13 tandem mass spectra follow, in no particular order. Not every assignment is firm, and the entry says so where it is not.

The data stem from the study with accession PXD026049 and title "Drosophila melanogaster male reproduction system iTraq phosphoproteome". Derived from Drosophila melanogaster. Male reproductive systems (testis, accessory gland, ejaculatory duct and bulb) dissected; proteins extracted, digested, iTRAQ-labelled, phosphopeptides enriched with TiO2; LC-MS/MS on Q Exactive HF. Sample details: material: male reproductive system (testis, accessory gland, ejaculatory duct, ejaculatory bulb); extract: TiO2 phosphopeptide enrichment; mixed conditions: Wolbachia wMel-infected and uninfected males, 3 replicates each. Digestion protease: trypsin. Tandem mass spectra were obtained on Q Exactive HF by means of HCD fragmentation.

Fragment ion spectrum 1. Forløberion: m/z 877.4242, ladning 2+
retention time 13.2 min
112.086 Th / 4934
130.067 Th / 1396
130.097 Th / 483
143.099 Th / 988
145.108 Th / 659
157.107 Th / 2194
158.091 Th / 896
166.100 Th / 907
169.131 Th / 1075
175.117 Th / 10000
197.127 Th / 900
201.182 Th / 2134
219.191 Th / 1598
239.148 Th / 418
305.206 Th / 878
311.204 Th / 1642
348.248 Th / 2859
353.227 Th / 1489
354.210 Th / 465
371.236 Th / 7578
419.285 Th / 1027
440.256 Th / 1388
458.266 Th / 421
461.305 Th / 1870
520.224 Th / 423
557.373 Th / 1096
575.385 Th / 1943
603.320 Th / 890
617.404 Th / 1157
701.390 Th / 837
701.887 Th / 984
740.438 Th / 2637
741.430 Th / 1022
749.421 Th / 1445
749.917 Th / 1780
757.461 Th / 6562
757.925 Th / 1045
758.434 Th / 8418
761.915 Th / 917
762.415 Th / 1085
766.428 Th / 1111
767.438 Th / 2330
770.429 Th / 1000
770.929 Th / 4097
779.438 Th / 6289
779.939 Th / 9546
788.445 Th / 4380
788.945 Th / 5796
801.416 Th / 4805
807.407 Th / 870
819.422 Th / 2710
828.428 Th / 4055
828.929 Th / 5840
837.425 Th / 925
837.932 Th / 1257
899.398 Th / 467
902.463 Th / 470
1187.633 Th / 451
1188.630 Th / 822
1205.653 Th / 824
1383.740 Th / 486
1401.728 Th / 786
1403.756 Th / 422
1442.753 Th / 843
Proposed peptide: [+304.2054]-RRGT[+79.9663]PTYS[+79.9663]PVR (0.95)
Modifications: an iTRAQ 8-plex tag on the N-terminus, phosphorylation on T4 and phosphorylation on S8
Elemental formula: C62[13C]7H118N23[15N]O25P2
Protein: LD40489p (SF2, Q9V3W7)
Assignments:
  175.12 y1
  371.24 y3
  757.46 b4-H3PO4
  828.93 prec-H3PO4(2+) isotope
  112.09 immonium R-NH3
  801.42 y7-H3PO4
  828.43 prec-H3PO4(2+)
  157.11 y1-H2O
  461.31 b1
  353.23 y3-H2O
  440.26 y4-H3PO4
  617.40 b2
  837.43 b4-H2O
  158.09 y1-NH3
  603.32 y5-H3PO4
  899.40 y7
  354.21 y3-NH3
  520.22 y4-H2O

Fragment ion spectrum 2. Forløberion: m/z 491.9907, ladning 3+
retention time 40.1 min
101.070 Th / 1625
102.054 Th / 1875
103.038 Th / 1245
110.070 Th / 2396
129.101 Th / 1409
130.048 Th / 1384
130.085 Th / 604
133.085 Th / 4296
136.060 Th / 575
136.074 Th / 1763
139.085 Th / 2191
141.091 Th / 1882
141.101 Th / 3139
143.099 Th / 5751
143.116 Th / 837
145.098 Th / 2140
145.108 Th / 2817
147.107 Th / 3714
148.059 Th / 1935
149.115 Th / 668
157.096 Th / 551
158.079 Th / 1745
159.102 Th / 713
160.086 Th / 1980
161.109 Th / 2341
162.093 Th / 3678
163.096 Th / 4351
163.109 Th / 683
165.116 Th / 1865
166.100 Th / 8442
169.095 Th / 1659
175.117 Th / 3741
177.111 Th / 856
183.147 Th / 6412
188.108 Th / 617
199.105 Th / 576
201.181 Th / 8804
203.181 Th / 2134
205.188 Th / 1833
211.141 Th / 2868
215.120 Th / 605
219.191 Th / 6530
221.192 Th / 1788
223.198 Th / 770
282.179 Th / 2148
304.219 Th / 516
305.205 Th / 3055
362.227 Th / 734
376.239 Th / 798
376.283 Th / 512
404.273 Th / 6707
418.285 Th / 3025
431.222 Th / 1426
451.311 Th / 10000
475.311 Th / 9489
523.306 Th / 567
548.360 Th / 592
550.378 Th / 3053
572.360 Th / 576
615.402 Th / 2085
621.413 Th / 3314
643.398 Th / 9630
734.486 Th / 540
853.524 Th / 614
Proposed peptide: [+304.2054]-VAPAPLAVK[+304.2054] (0.99)
Modifications: an iTRAQ 8-plex tag on the N-terminus and an iTRAQ 8-plex tag on K9
Elemental formula: C55[13C]14H120N16[15N]2O16
Protein: Large ribosomal subunit protein eL8 (RpL7A, P46223)
Assignments:
  451.31 y1
  643.40 b4
  475.31 b2
  404.27 b1
  621.41 y3
  305.21 tag ion
  550.38 y2
  282.18 int(APL)
  615.40 a4
  853.52 b6
  572.36 b3
  376.28 a1

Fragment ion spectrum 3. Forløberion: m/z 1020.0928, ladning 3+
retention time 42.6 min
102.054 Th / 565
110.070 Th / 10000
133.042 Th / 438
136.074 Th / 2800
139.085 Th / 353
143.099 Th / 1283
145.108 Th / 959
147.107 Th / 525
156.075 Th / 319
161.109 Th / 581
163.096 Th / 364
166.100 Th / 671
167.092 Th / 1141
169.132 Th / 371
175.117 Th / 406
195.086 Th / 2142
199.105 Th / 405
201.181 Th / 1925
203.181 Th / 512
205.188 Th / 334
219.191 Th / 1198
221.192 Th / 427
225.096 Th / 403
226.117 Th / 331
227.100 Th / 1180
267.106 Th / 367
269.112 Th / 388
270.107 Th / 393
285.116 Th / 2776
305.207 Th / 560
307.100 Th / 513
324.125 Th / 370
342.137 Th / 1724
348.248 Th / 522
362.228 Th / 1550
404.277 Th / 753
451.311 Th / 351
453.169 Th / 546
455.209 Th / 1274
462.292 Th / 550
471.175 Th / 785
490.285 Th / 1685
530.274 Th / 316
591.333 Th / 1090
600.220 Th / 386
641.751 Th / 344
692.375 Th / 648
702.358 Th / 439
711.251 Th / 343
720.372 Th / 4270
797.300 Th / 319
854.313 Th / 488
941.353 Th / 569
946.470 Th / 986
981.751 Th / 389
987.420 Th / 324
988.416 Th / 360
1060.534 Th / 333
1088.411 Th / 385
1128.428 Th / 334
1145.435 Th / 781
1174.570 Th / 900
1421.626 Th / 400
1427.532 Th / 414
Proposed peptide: [+304.2054]-GQTEPELDC[+57.0215]SIGSHGFSGS[+79.9663]QEEGHE (0.90) / [+304.2054]-GQTEPELDC[+57.0215]SIGSHGFS[+79.9663]GSQEEGHE (0.10)
Modifications: an iTRAQ 8-plex tag on the N-terminus, carbamidomethylation on C9 and phosphorylation on S19
Elemental formula: C115[13C]7H185N35[15N]O52PS
Assignments for the first candidate:
  110.07 immonium H
  720.37 b4
  285.12 y2
  195.09 int(HG)
  342.14 y3
  490.29 b2
  362.23 b1
  455.21 int(PELD)
  227.10 int(EP)
  167.09 int(HG-CO)
  591.33 b3
  946.47 b6
  1174.57 b8
  471.18 y4
  1145.44 y11-H3PO4
  692.38 a4
  941.35 y9-H3PO4
  102.05 immonium E
  305.21 tag ion
  462.29 a2
  453.17 y4-H2O
  854.31 y8-H3PO4
  702.36 b4-H2O
  133.04 immonium C(cam)
  199.11 int(EP-CO)
  225.10 int(SH)
  1421.63 b10
  600.22 y5
  1088.41 y10-H3PO4
  324.13 y3-H2O
  267.11 y2-H2O
  641.75 y12-H3PO4(2+)
  711.25 y6-NH3
  987.42 prec-H3PO4(3+)
  797.30 y7-H3PO4

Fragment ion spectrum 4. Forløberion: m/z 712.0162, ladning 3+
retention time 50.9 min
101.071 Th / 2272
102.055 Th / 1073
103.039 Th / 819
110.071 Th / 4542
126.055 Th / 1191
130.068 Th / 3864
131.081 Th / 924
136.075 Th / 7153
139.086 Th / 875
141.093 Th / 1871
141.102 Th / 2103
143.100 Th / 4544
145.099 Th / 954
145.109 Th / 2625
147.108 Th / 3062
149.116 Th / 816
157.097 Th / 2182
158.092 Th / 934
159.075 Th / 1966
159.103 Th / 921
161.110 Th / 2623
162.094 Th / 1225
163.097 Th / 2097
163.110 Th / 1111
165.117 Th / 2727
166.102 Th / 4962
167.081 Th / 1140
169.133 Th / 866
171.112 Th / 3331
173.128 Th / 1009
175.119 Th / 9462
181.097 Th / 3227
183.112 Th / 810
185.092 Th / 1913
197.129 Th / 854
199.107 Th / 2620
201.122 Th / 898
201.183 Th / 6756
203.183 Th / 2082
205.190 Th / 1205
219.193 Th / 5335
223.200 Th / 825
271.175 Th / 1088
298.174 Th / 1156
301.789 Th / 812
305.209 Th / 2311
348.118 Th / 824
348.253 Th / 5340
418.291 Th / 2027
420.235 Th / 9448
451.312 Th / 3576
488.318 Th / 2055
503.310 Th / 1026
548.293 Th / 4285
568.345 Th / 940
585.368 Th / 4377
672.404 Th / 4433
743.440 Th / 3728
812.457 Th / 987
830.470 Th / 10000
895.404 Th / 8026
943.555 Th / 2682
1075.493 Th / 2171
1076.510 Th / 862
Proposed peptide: [+304.2054]-DQYS[+79.9663]DPTISASPSILR (0.95)
Modifications: an iTRAQ 8-plex tag on the N-terminus and phosphorylation on S4
Elemental formula: C82[13C]7H145N23[15N]O34P
Assignments:
  830.47 y8
  175.12 y1
  420.24 b1
  895.40 b5-H3PO4
  136.08 immonium Y
  672.40 y6
  585.37 y5
  548.29 b2
  743.44 y7
  171.11 int(PT-CO)
  181.10 int(PT-H2O)
  943.56 y9
  199.11 int(PT)
  305.21 tag ion
  101.07 immonium Q
  157.10 int(SP-CO)
  488.32 y4
  159.08 int(SA)
  185.09 int(SP)
  298.17 int(PSI)
  167.08 int(SP-H2O)
  271.18 y2-NH3
  173.13 int(IS-CO)
  812.46 y8-H2O
  568.35 y5-NH3
  158.09 y1-NH3
  131.08 int(SA-CO)
  201.12 int(IS)
  183.11 int(IS-H2O)

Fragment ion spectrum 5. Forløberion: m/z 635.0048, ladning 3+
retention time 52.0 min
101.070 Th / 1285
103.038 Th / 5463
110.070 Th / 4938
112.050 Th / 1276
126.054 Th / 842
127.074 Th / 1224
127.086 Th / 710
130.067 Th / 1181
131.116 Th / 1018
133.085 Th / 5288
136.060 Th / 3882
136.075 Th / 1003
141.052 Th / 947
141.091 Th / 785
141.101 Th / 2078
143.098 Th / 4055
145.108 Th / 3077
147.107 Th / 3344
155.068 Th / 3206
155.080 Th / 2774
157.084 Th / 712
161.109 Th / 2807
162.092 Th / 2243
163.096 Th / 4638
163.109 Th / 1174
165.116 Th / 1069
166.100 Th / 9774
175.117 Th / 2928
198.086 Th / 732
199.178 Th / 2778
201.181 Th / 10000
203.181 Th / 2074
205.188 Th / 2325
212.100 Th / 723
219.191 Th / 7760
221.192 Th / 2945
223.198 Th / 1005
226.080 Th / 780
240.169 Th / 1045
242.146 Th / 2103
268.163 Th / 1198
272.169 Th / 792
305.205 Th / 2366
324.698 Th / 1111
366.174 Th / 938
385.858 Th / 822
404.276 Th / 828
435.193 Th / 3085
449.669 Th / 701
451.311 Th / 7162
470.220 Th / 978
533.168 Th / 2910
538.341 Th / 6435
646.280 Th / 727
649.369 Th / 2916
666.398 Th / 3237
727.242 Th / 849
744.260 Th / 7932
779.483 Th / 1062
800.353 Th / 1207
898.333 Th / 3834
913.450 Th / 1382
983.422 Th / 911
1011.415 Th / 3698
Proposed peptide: [+42.0106]-SVHS[+79.9663]PNPGLILQSK[+304.2054] (0.98)
Modifications: acetylation on the N-terminus, phosphorylation on S4 and an iTRAQ 8-plex tag on K14
Elemental formula: C74[13C]7H136N22[15N]O27P
Protein: Nedd8-activating enzyme E1 catalytic subunit (Uba3, Q9V6U8)
Assignments:
  744.26 b6
  451.31 y1
  538.34 y2
  110.07 immonium H
  898.33 b8
  1011.42 b9
  666.40 y3
  435.19 b4-H3PO4
  649.37 y3-NH3
  533.17 b4
  101.07 immonium Q
  800.35 b8-H3PO4
  268.16 int(PGL)
  324.70 y3-H2O(2+)
  779.48 y4
  366.17 b3
  983.42 a9
  646.28 b6-H3PO4
  449.67 b8(2+)

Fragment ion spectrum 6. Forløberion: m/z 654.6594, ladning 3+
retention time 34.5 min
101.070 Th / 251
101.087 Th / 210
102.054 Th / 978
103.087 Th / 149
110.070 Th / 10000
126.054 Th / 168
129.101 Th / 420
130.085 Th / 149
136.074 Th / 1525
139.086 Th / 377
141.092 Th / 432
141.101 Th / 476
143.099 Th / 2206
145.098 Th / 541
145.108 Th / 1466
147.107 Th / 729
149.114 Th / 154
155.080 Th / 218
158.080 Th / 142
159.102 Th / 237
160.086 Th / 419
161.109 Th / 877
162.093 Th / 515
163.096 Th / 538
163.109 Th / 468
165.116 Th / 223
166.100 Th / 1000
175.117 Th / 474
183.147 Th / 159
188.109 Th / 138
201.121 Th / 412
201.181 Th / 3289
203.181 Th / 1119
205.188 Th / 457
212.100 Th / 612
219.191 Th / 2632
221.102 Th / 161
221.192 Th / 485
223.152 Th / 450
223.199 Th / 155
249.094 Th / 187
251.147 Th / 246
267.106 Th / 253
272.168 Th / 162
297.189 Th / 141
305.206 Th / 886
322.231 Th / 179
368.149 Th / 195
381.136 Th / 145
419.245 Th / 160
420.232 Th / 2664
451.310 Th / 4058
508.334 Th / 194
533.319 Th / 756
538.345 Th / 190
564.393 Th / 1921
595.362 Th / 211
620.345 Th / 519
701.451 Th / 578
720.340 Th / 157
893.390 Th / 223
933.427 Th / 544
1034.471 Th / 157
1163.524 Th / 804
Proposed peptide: [+304.2054]-DLSES[+79.9663]DTEHLK[+304.2054] (0.80) / [+304.2054]-DLSESDT[+79.9663]EHLK[+304.2054] (0.15)
Assignments for the first candidate:
  110.07 immonium H
  451.31 y1
  420.23 b1
  564.39 y2
  102.05 immonium E
  305.21 tag ion
  1163.52 b8-H3PO4
  533.32 b2
  701.45 y3
  933.43 b6-H3PO4
  620.35 b3
  223.15 int(HL-CO)
  201.12 int(LS)
  267.11 int(EH)
  251.15 int(HL)
  368.15 int(TEH)
  249.09 int(EH-H2O)
  1034.47 b7-H3PO4

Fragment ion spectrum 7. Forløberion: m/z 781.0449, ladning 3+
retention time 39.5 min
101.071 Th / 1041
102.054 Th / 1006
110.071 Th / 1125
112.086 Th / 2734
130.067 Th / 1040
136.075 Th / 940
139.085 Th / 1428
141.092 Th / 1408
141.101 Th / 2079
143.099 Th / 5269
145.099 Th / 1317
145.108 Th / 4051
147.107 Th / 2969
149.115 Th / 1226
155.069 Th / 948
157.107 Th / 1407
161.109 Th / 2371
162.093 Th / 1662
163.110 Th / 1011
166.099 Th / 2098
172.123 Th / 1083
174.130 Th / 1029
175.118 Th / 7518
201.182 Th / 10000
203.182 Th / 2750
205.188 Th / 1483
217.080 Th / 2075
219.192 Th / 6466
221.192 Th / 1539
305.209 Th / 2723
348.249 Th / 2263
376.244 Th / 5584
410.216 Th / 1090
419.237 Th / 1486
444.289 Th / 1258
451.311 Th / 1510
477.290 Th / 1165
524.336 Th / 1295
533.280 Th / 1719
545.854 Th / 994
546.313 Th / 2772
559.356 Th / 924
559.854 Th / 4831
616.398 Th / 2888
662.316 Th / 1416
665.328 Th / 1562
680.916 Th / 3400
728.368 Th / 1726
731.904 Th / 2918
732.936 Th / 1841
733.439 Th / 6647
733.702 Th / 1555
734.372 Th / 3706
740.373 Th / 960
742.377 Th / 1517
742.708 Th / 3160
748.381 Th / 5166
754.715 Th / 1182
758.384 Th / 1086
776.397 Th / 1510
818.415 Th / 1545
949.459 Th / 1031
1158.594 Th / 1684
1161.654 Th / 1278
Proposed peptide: [+304.2054]-ATS[+79.9663]PDRPGELDRENPFR (0.98)
Modifications: an iTRAQ 8-plex tag on the N-terminus and phosphorylation on S3
Elemental formula: C89[13C]7H154N30[15N]O35P
Protein: Scribble, isoform N (scrib, A0A0B4K6I1)
Assignments:
  175.12 y1
  376.24 b1
  748.38 prec-H3PO4(3+)
  734.37 y12-H2O(2+)
  546.31 b3-H3PO4
  112.09 immonium R-NH3
  305.21 tag ion
  348.25 a1
  533.28 y4
  665.33 y11(2+)
  818.42 y6
  419.24 y3
  662.32 y5
  157.11 y1-H2O
  477.29 b2
  758.38 b5-H3PO4
  102.05 immonium E

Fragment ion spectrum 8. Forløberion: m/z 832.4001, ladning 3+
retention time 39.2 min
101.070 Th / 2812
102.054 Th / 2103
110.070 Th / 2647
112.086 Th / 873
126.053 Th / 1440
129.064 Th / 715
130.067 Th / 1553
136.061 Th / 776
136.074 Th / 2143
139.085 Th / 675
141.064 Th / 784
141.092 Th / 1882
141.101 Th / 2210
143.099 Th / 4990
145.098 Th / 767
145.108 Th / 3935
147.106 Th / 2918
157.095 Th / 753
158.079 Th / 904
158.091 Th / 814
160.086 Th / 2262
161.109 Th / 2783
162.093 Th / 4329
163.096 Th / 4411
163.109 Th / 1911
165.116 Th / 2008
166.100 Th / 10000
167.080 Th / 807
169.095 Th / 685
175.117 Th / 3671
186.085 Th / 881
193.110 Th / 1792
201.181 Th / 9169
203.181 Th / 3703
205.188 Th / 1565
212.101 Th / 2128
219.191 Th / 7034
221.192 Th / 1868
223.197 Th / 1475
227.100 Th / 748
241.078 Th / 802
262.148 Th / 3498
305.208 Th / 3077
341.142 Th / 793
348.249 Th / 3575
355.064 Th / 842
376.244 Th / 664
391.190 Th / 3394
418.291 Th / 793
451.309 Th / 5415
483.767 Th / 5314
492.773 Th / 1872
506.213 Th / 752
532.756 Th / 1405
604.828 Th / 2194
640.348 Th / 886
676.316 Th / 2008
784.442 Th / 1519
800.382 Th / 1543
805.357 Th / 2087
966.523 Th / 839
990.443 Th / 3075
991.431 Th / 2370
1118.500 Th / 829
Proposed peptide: [+304.2054]-HRS[+79.9663]ALDLEAQGQEAVDESR (0.99)
Modifications: an iTRAQ 8-plex tag on the N-terminus and phosphorylation on S3
Elemental formula: C92[13C]7H164N32[15N]O40P
Protein: Protein lava lamp (lva, Q8MSS1)
Assignments:
  483.77 b6-H3PO4(2+)
  175.12 y1
  262.15 y2
  391.19 y3
  305.21 tag ion
  990.44 y9
  101.07 immonium Q
  110.07 immonium H
  604.83 b8-H3PO4(2+)
  102.05 immonium E
  805.36 y7
  676.32 y6
  532.76 b6(2+)
  640.35 b9-H3PO4(2+)
  112.09 immonium R-NH3
  966.52 b6-H3PO4
  1118.50 y10
  158.09 y1-NH3
  506.21 y4

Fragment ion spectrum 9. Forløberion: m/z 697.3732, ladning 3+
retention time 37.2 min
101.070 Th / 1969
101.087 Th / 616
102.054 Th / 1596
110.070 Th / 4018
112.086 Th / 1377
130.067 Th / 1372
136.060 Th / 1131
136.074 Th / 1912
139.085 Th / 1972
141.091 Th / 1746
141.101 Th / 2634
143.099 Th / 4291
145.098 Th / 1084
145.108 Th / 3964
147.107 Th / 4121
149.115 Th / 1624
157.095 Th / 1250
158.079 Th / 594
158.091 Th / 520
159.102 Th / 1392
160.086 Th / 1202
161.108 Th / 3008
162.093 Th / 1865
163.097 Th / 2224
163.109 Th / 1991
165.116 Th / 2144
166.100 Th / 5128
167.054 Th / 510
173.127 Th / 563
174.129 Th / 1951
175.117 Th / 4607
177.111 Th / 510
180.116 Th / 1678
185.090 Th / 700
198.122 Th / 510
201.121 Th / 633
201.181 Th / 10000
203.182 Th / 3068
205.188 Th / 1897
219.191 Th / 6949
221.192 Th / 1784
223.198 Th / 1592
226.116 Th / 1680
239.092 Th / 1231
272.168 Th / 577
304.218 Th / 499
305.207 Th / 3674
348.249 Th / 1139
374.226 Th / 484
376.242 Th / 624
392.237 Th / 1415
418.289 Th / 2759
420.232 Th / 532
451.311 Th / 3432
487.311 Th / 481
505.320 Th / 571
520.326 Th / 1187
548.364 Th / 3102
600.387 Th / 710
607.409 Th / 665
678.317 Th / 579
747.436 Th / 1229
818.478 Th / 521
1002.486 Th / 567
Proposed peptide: [+304.2054]-LSLEAPSDT[+79.9663]ANK[+304.2054]R (0.45) / [+304.2054]-LSLEAPS[+79.9663]DTANK[+304.2054]R (0.45)
Protein: Endoplasmic reticulum junction formation protein lunapark (Lnpk, Q7K2N0)
Assignments for the first candidate:
  175.12 y1
  305.21 tag ion
  418.29 b1
  102.05 immonium E
  112.09 immonium R-NH3
  747.44 b4
  600.39 b3-H2O
  607.41 y2
  505.32 b2
  818.48 b5
  158.09 y1-NH3
  487.31 b2-H2O

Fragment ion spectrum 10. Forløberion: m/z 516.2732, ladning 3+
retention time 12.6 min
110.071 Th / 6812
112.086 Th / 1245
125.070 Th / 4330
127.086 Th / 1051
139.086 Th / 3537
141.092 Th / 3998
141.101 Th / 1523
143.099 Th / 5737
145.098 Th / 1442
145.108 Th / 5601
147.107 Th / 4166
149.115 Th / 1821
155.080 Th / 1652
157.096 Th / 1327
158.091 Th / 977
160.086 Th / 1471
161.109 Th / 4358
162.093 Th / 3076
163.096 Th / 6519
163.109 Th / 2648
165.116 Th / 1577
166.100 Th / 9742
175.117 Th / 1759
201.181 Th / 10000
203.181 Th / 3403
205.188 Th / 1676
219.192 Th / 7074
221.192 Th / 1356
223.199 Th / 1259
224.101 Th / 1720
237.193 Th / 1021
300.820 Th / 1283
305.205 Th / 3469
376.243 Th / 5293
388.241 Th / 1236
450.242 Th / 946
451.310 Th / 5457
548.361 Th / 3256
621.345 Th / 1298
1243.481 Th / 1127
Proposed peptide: [+304.2054]-ATGSGPGS[+79.9663]PK[+304.2054] (0.85) / [+304.2054]-ATGS[+79.9663]GPGSPK[+304.2054] (0.05)
Modifications: an iTRAQ 8-plex tag on the N-terminus, phosphorylation on S8 and an iTRAQ 8-plex tag on K10
Elemental formula: C49[13C]14H108N17[15N]2O23P
Protein: Eukaryotic translation initiation factor 4G2, isoform A (eIF4G2, Q9VCH1)
Assignments for the first candidate:
  451.31 y1
  376.24 b1
  548.36 y2
  621.35 b4

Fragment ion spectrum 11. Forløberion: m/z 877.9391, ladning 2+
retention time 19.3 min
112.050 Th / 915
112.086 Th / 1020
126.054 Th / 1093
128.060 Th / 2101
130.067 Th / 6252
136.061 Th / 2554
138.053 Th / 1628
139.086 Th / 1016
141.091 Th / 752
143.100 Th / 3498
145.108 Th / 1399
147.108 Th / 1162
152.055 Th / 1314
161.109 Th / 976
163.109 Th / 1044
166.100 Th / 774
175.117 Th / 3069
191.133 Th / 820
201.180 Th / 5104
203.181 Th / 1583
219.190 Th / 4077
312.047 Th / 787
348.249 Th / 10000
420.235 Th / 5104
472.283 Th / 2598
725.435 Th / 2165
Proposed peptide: [+304.2054]-DTGPSTS[+79.9663]PRPSLR (0.65) / [+304.2054]-DTGPS[+79.9663]TSPRPSLR (0.10) / [+304.2054]-DT[+79.9663]GPSTSPRPSLR (0.05) / [+304.2054]-DTGPST[+79.9663]SPRPSLR (0.05)
Protein: AMO (Pkd2, Q6T3S5)
Assignments for the first candidate:
  420.24 b1
  175.12 y1
  472.28 y4
  725.44 y6
  112.09 immonium R-NH3

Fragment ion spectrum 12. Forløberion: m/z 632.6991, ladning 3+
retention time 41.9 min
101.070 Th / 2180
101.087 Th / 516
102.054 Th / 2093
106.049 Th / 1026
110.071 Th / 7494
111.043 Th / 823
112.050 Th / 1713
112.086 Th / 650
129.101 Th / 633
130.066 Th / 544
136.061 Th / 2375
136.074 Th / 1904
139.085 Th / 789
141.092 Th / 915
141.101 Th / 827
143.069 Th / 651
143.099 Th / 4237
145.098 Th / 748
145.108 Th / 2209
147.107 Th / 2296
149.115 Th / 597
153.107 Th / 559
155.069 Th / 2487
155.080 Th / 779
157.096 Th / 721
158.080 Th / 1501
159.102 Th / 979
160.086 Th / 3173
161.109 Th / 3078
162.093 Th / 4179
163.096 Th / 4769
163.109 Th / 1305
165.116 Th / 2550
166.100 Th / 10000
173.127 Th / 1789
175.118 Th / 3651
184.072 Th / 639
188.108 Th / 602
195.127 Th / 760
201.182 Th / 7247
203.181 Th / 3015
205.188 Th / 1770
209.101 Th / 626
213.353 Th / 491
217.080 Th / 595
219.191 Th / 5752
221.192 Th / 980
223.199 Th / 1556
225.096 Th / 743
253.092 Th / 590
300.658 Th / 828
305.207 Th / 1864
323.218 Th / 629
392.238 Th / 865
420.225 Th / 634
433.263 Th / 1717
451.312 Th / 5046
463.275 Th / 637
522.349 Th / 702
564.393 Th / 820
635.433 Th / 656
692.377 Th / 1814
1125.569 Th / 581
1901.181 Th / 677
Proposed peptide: [+304.2054]-SATQFAVDHALK[+304.2054] (0.90)
Modifications: an iTRAQ 8-plex tag on the N-terminus and an iTRAQ 8-plex tag on K12
Elemental formula: C71[13C]14H138N22[15N]2O24
Protein: Pyruvate dehydrogenase E1 component subunit alpha (Pdha2, Q9W4H4)
Assignments:
  110.07 immonium H
  451.31 y1
  101.07 immonium Q
  305.21 tag ion
  692.38 b4
  392.24 b1
  564.39 y2
  635.43 y3
  463.28 b2

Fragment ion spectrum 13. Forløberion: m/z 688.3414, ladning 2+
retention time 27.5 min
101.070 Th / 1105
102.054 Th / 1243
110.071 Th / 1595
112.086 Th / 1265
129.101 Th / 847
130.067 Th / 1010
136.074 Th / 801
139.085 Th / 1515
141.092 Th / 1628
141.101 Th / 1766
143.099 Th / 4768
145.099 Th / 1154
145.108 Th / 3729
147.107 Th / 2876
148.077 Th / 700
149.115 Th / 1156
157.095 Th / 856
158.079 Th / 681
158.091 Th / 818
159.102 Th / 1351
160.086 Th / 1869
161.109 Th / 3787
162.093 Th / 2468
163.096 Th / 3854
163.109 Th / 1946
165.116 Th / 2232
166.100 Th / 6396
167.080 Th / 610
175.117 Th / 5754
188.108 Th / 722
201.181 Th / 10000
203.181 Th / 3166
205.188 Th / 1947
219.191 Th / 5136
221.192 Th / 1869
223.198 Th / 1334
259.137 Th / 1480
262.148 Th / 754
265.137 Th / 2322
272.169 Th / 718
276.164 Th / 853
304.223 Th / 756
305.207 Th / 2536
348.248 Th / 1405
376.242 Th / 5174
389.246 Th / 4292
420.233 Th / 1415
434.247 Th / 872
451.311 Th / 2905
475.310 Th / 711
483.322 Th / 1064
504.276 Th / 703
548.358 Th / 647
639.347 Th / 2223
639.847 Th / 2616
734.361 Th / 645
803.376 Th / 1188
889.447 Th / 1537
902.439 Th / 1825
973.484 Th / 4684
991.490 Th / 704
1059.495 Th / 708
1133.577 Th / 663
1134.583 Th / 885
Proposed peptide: [+304.2054]-AVS[+79.9663]TEDITR (0.95)
Modifications: an iTRAQ 8-plex tag on the N-terminus and phosphorylation on S3
Elemental formula: C47[13C]7H95N15[15N]O23P
Assignments:
  175.12 y1
  376.24 b1
  389.25 y3
  639.85 prec-H3PO4(2+) isotope
  639.35 prec-H3PO4(2+)
  902.44 y8-H3PO4
  889.45 b6-H3PO4
  259.14 y2-NH3
  348.25 a1
  112.09 immonium R-NH3
  102.05 immonium E
  803.38 y7-H3PO4
  276.16 y2
  158.09 y1-NH3
  475.31 b2
  504.28 y4
  734.36 y6